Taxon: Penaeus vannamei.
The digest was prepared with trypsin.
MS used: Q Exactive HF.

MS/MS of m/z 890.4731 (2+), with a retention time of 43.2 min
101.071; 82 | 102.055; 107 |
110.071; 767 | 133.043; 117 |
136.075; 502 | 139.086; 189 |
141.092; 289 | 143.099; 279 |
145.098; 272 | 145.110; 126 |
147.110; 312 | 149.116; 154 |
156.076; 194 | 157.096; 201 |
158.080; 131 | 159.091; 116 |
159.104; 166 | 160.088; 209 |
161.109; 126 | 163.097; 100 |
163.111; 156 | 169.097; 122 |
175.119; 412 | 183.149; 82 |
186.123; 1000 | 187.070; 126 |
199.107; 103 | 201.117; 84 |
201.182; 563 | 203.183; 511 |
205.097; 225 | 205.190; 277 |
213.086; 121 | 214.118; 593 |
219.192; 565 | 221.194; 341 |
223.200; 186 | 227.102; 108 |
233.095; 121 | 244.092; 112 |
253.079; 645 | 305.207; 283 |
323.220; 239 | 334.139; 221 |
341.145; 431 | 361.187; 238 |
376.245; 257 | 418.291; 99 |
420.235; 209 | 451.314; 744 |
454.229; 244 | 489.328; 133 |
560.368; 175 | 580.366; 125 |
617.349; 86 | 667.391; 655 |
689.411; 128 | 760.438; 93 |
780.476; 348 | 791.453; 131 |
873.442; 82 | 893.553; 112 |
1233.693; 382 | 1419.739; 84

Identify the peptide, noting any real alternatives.
NVFGEPDQLISEK[iTRAQ8plex] (prob. 0.99)

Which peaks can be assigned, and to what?
y1 +K[iTRAQ8plex] at 451.314; y2 +E at 580.366; y3 +S at 667.391; y4 +I at 780.476; y5 +L at 893.553; y8 +PDQ at 1233.693; y8++ at 617.349; y10 +GE at 1419.739; b2 +NV at 214.118; b3 +F at 361.187; a2 at 186.123; int(FGE) at 334.139; int(PDQ) at 341.145; int(PDQL) at 454.229; Imm-Q at 101.071; Imm-E at 102.055

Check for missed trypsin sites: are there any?
Zero missed sites.

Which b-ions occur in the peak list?
b2 and b3.

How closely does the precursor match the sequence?
The mass error is -2.3 ppm, as the calculated m/z is 890.4751.